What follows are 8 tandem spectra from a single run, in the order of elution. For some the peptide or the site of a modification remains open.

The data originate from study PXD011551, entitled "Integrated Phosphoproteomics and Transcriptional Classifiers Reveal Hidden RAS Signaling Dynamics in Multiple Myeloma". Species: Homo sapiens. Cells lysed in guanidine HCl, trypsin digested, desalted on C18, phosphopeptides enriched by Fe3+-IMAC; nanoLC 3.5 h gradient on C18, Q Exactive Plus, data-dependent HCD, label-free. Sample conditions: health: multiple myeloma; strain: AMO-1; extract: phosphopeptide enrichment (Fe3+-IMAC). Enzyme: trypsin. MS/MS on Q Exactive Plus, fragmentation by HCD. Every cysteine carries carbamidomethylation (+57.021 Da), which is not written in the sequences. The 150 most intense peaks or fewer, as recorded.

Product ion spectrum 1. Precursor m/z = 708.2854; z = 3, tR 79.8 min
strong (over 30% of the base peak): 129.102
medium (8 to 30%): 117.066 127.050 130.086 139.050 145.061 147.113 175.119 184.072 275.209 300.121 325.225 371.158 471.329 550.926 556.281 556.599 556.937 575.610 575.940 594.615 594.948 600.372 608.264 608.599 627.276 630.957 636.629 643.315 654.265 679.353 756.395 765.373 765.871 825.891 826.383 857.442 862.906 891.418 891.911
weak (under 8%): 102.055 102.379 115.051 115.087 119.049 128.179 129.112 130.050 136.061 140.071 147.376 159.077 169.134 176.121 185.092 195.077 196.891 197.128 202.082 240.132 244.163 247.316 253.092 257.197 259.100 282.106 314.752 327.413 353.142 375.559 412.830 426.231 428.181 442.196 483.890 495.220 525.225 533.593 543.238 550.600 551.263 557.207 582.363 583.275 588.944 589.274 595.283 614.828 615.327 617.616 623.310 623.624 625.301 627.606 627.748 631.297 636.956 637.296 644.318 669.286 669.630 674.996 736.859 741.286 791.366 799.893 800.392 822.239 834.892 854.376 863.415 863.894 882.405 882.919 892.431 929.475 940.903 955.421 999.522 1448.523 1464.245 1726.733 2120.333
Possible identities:
- GSGGS[+79.9663]S[+79.9663]GDELREDDEPVKK picked at isotope +1, probability 85%
- GS[+79.9663]GGSS[+79.9663]GDELREDDEPVKK picked at isotope +1, probability 10%
Fragment annotation for the leading candidate: 147.113 = y1, 275.209 = y2, 471.329 = y4, 600.372 = y5, 614.828 = y10^2+, 679.353 = y11^2+, 736.859 = y12^2+, 765.373 = y13^2+, 145.061 = b2, 202.082 = b3, 259.100 = b4, 129.102 = y1-H2O, 130.086 = y1-NH3, 257.197 = y2-H2O, 582.363 = y5-H2O, 799.893 = y14-H3PO4^2+, 127.050 = b2-H2O, 184.072 = b3-H2O, 117.066 = a2, 325.225 = int(PVK), 102.055 = E immonium, 129.112 = R immonium, 615.327 = y10^2+ M+1, 765.871 = y13^2+ M+1, 800.392 = y14-H3PO4^2+ M+1

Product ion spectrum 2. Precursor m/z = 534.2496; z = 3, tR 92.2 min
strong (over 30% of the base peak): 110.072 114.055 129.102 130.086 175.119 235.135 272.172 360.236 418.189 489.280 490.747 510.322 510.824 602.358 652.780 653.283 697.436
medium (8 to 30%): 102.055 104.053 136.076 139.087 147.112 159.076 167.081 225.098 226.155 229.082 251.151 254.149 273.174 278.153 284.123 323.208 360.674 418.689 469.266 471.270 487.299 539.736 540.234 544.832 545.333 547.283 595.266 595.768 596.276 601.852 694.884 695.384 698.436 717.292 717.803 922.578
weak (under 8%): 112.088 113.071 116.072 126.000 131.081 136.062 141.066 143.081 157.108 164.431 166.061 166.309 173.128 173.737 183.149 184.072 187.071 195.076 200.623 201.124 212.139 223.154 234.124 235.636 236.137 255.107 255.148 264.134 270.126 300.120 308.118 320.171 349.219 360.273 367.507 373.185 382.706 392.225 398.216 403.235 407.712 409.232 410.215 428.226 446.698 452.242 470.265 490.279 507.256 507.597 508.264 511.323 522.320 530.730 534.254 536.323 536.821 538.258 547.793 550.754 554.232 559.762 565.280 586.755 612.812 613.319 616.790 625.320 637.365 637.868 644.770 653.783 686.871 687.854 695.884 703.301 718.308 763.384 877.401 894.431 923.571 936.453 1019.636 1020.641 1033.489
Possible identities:
- RSRS[+79.9663]PPTSELMMK picked at isotope +1, probability 85%
- anything else, probability 15%
Fragment annotation: 147.112 = y1, 278.153 = y2, 936.453 = y8, 200.623 = b3^2+, 284.123 = b4^2+, 539.736 = b9^2+, 596.276 = b10^2+, 129.102 = y1-H2O, 130.086 = y1-NH3, 360.674 = y6-H2O^2+, 469.266 = b4-H3PO4, 235.135 = b4-H3PO4^2+, 382.706 = b7-H3PO4^2+, 490.747 = b9-H3PO4^2+, 530.730 = b9-H2O^2+, 612.812 = b11-H3PO4^2+, 102.055 = E immonium, 104.053 = M immonium, 112.088 = R-NH3 immonium, 235.636 = b4-H3PO4^2+ M+1, 540.234 = b9^2+ M+1, 613.319 = b11-H3PO4^2+ M+1

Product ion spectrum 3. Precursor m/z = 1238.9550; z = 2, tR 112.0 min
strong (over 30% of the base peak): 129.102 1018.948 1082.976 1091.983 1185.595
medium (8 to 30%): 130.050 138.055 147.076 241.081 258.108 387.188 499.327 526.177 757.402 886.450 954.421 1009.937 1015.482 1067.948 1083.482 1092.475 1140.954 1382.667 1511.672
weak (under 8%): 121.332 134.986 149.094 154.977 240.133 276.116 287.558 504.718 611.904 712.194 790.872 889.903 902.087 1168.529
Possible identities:
- KLEKEEEEGIS[+79.9663]QES[+79.9663]S[+79.9663]EEEQ, probability 80%
- anything else, probability 20%
Fragment annotation: 147.076 = y1, 276.116 = y2, 499.327 = b4, 757.402 = b6, 886.450 = b7, 1015.482 = b8, 1185.595 = b10, 130.050 = y1-NH3, 258.108 = y2-H2O, 1382.667 = b12-H3PO4, 387.188 = int(EKE)

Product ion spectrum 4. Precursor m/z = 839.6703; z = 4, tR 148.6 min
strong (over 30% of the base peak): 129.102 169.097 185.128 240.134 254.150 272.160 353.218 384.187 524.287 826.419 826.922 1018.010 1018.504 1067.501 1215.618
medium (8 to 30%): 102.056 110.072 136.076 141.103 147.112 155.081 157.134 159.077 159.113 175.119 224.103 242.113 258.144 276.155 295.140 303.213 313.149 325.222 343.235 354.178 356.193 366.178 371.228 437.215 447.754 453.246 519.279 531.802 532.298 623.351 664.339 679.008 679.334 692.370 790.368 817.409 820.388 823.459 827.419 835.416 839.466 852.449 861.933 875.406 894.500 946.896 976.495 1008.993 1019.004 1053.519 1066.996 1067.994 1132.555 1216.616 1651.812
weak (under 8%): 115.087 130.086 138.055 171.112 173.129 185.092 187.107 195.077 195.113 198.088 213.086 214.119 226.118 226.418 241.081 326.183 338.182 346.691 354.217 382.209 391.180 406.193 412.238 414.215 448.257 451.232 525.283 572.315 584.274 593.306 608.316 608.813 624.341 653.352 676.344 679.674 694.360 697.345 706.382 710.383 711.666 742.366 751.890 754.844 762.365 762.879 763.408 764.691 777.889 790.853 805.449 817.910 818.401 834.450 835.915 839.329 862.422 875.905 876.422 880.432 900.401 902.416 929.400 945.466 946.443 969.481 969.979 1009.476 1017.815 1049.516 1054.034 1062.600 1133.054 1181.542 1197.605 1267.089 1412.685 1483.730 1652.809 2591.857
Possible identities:
- LASVPAGGAVAVSAAPGSAAPAAGS[+79.9663]APAAAEEKKDEK picked at isotope +1, probability 99%
Fragment annotation: 147.112 = y1, 276.155 = y2, 391.180 = y3, 519.279 = y4, 976.495 = y8, 1215.618 = y11, 608.316 = y11^2+, 875.406 = y17^2+, 946.443 = y19^2+, 1066.996 = y22^2+, 711.666 = y22^3+, 1181.542 = y25^2+, 185.128 = b2, 272.160 = b3, 371.228 = b4, 823.459 = b10, 894.500 = b11, 129.102 = y1-H2O, 130.086 = y1-NH3, 258.144 = y2-H2O, 1197.605 = y11-H2O, 1483.730 = y15-H3PO4, 742.366 = y15-H3PO4^2+, 777.889 = y16-H3PO4^2+, 1651.812 = y17-H3PO4, 826.419 = y17-H3PO4^2+, 861.933 = y18-H3PO4^2+, 902.416 = y18-NH3^2+, 969.481 = y21-H3PO4^2+, 1018.010 = y22-H3PO4^2+, 1053.519 = y23-H3PO4^2+, 1132.555 = y25-H3PO4^2+, 254.150 = b3-H2O, 353.218 = b4-H2O, 706.382 = b9-H2O, 805.449 = b10-H2O, 1062.600 = b13-H2O, 157.134 = a2, 343.235 = a4, 141.103 = int(PA-CO), 155.081 = int(PG), 159.077 = int(AS), 159.113 = int(SV-CO), 169.097 = int(PA), 171.112 = int(AV), 187.107 = int(SV), 214.119 = int(AAA), 224.103 = int(PGS-H2O), 226.118 = int(PAG), 240.134 = int(AAP), 242.113 = int(PGS), 313.149 = int(APGS), 354.178 = int(PAGGA), 384.187 = int(PGSAA), 453.246 = int(PAGGAV), 102.056 = E immonium, 608.813 = y11^2+ M+1, 826.922 = y17-H3PO4^2+ M+1, 827.419 = y17-H3PO4^2+ M+2, 875.905 = y17^2+ M+1, 969.979 = y21-H3PO4^2+ M+1, 1018.504 = y22-H3PO4^2+ M+1, 1019.004 = y22-H3PO4^2+ M+2, 1067.501 = y22^2+ M+1, 1067.994 = y22^2+ M+2, 1133.054 = y25-H3PO4^2+ M+1, 1216.616 = y11 M+1, 1652.809 = y17-H3PO4 M+1

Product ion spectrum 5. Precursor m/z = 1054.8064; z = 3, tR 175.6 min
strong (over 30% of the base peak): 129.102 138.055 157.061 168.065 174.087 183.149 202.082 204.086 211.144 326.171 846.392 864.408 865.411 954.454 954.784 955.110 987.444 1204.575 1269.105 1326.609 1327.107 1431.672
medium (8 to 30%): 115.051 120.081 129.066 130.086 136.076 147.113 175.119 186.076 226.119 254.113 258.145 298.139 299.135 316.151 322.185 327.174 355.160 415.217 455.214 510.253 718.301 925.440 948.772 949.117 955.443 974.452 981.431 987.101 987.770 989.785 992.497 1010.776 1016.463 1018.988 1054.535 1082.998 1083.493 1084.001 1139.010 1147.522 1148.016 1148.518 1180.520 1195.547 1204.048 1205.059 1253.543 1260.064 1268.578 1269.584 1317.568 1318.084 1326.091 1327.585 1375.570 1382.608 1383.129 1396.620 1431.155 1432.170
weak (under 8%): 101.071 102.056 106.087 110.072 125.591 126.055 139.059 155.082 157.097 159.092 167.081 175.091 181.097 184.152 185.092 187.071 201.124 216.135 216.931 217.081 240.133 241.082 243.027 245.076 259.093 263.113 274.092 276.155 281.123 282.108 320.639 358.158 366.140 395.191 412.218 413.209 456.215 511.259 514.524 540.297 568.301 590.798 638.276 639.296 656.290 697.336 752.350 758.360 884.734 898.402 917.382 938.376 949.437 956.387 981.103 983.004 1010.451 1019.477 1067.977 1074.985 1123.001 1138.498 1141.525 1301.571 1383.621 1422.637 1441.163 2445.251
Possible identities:
- NSPLDELEEGEIRS[+79.9663]DSETSKPQESFEK picked at isotope +2, probability 40%
- NSPLDELEEGEIRSDS[+79.9663]ETSKPQESFEK picked at isotope +2, probability 35%
- NSPLDELEEGEIRSDSETS[+79.9663]KPQESFEK picked at isotope +2, probability 15%
- NSPLDELEEGEIRSDSET[+79.9663]SKPQESFEK picked at isotope +2, probability 5%
Fragment annotation for the leading candidate: 147.113 = y1, 276.155 = y2, 510.253 = y4, 639.296 = y5, 864.408 = y7, 992.497 = y8, 590.798 = y10^2+, 974.452 = y16^2+, 1317.568 = y22^2+, 987.101 = y25^3+, 202.082 = b2, 299.135 = b3, 412.218 = b4, 656.290 = b6, 898.402 = b8, 1326.609 = b12, 1326.091 = b23^2+, 129.102 = y1-H2O, 130.086 = y1-NH3, 258.145 = y2-H2O, 846.392 = y7-H2O, 925.440 = y16-H3PO4^2+, 1082.998 = y19-H3PO4^2+, 1123.001 = y19-H2O^2+, 1147.522 = y20-H3PO4^2+, 1204.048 = y21-H3PO4^2+, 1268.578 = y22-H3PO4^2+, 1422.637 = y24-H2O^2+, 1431.155 = y25-H3PO4^2+, 281.123 = b3-H2O, 282.108 = b3-NH3, 395.191 = b4-NH3, 638.276 = b6-H2O, 752.350 = b7-NH3, 917.382 = b16-H2O^2+, 174.087 = a2, 326.171 = int(PLD), 355.160 = int(PQE), 358.158 = int(LDE), 455.214 = int(PLDE), 568.301 = int(PLDEL), 697.336 = int(PLDELE), 718.301 = int(PQESFE), 101.071 = Q immonium, 102.056 = E immonium, 120.081 = F immonium, 175.091 = a2 M+1, 327.174 = int(PLD) M+1, 456.215 = int(PLDE) M+1, 511.259 = y4 M+1, 865.411 = y7 M+1, 987.444 = y25^3+ M+1, 987.770 = y25^3+ M+2, 1083.493 = y19-H3PO4^2+ M+1, 1084.001 = y19-H3PO4^2+ M+2, 1148.016 = y20-H3PO4^2+ M+1, 1148.518 = y20-H3PO4^2+ M+2

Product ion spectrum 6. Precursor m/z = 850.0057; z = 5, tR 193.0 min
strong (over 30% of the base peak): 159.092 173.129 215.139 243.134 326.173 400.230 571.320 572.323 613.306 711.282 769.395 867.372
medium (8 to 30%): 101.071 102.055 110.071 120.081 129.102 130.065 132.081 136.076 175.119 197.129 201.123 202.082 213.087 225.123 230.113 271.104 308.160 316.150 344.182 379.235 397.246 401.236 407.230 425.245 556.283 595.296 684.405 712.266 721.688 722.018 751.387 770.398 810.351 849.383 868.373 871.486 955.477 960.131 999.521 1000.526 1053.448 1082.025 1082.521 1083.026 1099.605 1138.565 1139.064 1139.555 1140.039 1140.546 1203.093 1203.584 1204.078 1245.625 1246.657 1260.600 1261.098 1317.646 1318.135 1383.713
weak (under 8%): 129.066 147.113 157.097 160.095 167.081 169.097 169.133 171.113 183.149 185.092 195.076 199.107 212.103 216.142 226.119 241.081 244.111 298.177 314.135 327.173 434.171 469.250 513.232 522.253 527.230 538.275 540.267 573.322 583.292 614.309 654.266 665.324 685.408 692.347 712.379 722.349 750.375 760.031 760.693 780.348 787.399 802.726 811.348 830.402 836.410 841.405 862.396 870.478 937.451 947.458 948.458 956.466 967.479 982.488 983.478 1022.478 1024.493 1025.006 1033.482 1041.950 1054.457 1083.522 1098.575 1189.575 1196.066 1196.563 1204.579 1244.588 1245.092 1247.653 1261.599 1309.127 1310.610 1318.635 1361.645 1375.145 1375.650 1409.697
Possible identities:
- ELTVDPTAAGDVRPIMHHPPNQIDDLETQWGVGSS[+79.9663]PQR picked at isotope +2, probability 75%
- ELTVDPTAAGDVRPIMHHPPNQIDDLETQWGVGS[+79.9663]SPQR picked at isotope +2, probability 5%
- anything else, probability 20%
Fragment annotation for the leading candidate: 175.119 = y1, 400.230 = y3, 654.266 = y5, 711.282 = y6, 810.351 = y7, 867.372 = y8, 1053.448 = y9, 527.230 = y9^2+, 243.134 = b2, 344.182 = b3, 955.477 = b10, 750.375 = b21^3+, 1245.625 = b23^2+, 469.250 = y4-H3PO4, 556.283 = y5-H3PO4, 613.306 = y6-H3PO4, 712.379 = y7-H3PO4, 769.395 = y8-H3PO4, 225.123 = b2-H2O, 326.173 = b3-H2O, 540.267 = b5-H2O, 102.055 = a1, 215.139 = a2, 129.066 = int(AG), 129.102 = int(GV-CO), 157.097 = int(GV), 171.113 = int(PT-CO), 173.129 = int(TV-CO), 185.092 = int(DP-CO), 199.107 = int(PT), 201.123 = int(TV), 212.103 = int(PN), 213.087 = int(DP), 226.119 = int(PQ), 230.113 = int(TQ), 314.135 = int(DPT), 316.150 = int(TVD), 513.232 = int(PTAAGD), 665.324 = int(PPNQID), 101.071 = Q immonium, 110.071 = H immonium, 159.092 = W immonium, 160.095 = W immonium M+1, 216.142 = a2 M+1, 327.173 = b3-H2O M+1, 401.236 = y3 M+1, 614.309 = y6-H3PO4 M+1, 770.398 = y8-H3PO4 M+1, 811.348 = y7 M+1, 868.373 = y8 M+1, 1054.457 = y9 M+1

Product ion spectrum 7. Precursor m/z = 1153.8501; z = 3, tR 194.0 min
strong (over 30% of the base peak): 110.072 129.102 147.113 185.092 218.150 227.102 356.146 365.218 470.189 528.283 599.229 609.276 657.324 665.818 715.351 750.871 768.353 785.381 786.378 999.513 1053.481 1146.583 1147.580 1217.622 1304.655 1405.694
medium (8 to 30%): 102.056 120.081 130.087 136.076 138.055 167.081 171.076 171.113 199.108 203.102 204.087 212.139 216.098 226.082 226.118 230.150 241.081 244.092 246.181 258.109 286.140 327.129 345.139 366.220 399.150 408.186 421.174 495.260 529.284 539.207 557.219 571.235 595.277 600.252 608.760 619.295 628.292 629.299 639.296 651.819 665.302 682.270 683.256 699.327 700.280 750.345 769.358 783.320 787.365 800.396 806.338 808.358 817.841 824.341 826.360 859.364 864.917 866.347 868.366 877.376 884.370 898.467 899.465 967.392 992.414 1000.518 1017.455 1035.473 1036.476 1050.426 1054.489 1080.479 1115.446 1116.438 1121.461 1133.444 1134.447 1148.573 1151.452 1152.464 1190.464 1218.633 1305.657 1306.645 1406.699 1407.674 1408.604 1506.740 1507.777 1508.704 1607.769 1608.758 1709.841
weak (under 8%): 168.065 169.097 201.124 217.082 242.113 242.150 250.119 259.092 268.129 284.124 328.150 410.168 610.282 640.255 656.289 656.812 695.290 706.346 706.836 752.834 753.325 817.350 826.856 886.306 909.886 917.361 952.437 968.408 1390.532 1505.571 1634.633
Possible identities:
- KTPEGDAS[+79.9663]PSTPEENETTTTSAFTIQEYFAK picked at isotope +2, probability 95%
Fragment annotation: 147.113 = y1, 218.150 = y2, 365.218 = y3, 528.283 = y4, 657.324 = y5, 785.381 = y6, 898.467 = y7, 999.513 = y8, 1146.583 = y9, 1217.622 = y10, 1304.655 = y11, 1405.694 = y12, 1506.740 = y13, 230.150 = b2, 628.292 = b6, 699.327 = b7, 1050.426 = b10, 1151.452 = b11, 129.102 = y1-H2O, 130.087 = y1-NH3, 201.124 = y2-NH3, 212.139 = b2-H2O, 495.260 = b5-H2O, 768.353 = b8-H3PO4, 952.437 = b10-H3PO4, 1053.481 = b11-H3PO4, 1133.444 = b11-H2O, 1408.604 = b14-H3PO4, 826.360 = b16-H3PO4^2+, 866.347 = b16-H2O^2+, 917.361 = b17-NH3^2+, 967.392 = b18-H2O^2+, 167.081 = int(PS-H2O), 171.113 = int(TP-CO), 185.092 = int(PS), 199.108 = int(TP), 203.102 = int(TT), 216.098 = int(EN-CO), 226.082 = int(EN-H2O), 227.102 = int(PE), 241.081 = int(EE-H2O), 242.150 = int(IQ), 244.092 = int(EN), 258.109 = int(QE), 259.092 = int(EE), 268.129 = int(PST-H2O), 284.124 = int(PEG), 286.140 = int(PST), 327.129 = int(NET-H2O), 328.150 = int(TPE), 345.139 = int(NET), 356.146 = int(PEE), 399.150 = int(PEGD), 421.174 = int(QEY), 470.189 = int(PEEN), 599.229 = int(PEENE), 700.280 = int(PEENET), 102.056 = E immonium, 120.081 = F immonium, 136.076 = Y immonium, 366.220 = y3 M+1, 529.284 = y4 M+1, 629.299 = b6 M+1, 769.358 = b8-H3PO4 M+1, 786.378 = y6 M+1, 826.856 = b16-H3PO4^2+ M+1, 899.465 = y7 M+1, 1000.518 = y8 M+1, 1054.489 = b11-H3PO4 M+1, 1134.447 = b11-H2O M+1, 1147.580 = y9 M+1, 1152.464 = b11 M+1, 1218.633 = y10 M+1, 1305.657 = y11 M+1, 1406.699 = y12 M+1

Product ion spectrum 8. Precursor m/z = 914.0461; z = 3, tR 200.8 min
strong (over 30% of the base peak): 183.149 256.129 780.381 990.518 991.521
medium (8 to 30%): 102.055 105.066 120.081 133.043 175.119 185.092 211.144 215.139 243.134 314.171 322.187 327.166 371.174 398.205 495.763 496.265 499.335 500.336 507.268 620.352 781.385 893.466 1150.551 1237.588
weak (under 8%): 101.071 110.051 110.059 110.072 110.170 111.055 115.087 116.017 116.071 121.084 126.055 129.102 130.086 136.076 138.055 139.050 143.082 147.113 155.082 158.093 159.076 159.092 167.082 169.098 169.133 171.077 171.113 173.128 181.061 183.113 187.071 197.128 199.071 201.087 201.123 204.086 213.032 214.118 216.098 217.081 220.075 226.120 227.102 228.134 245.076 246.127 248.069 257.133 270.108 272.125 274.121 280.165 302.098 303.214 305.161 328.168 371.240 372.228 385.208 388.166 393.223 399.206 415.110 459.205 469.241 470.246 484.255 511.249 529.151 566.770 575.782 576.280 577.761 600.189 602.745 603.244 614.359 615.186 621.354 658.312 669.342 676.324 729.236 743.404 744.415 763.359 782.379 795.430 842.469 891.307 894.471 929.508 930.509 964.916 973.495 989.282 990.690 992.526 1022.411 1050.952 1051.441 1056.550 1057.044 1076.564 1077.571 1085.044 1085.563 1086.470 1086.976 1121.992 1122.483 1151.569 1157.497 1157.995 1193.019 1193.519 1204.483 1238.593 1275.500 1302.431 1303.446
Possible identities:
- LEAAGSFNS[+79.9663]DDDAESCPICLNAFR picked at isotope +1, probability 75%
- LEAAGS[+79.9663]FNSDDDAESCPICLNAFR picked at isotope +1, probability 25%
Fragment annotation for the leading candidate: 175.119 = y1, 322.187 = y2, 393.223 = y3, 507.268 = y4, 620.352 = y5, 780.381 = y6, 893.466 = y7, 990.518 = y8, 495.763 = y8^2+, 1150.551 = y9, 575.782 = y9^2+, 1237.588 = y10, 243.134 = b2, 314.171 = b3, 385.208 = b4, 676.324 = b7, 158.093 = y1-NH3, 305.161 = y2-NH3, 763.359 = y6-NH3, 973.495 = y8-NH3, 511.249 = b6-H2O, 1204.483 = b12-H3PO4, 215.139 = a2, 115.087 = int(AA-CO), 143.082 = int(AA), 159.076 = int(DA-CO), 183.149 = int(PI-CO), 187.071 = int(DA), 199.071 = int(ES-H2O), 201.087 = int(EA), 211.144 = int(PI), 216.098 = int(AGS), 217.081 = int(ES), 220.075 = int(SC-CO), 228.134 = int(LN), 246.127 = int(IC-CO), 248.069 = int(SC), 272.125 = int(EAA), 274.121 = int(IC), 302.098 = int(DDA), 371.174 = int(CPI), 388.166 = int(CLN), 459.205 = int(CLNA), 669.342 = int(PICLNA), 102.055 = E immonium, 120.081 = F immonium, 133.043 = C(cam) immonium, 121.084 = F immonium M+1, 496.265 = y8^2+ M+1, 576.280 = y9^2+ M+1, 621.354 = y5 M+1, 781.385 = y6 M+1, 894.471 = y7 M+1, 991.521 = y8 M+1, 992.526 = y8 M+2, 1238.593 = y10 M+1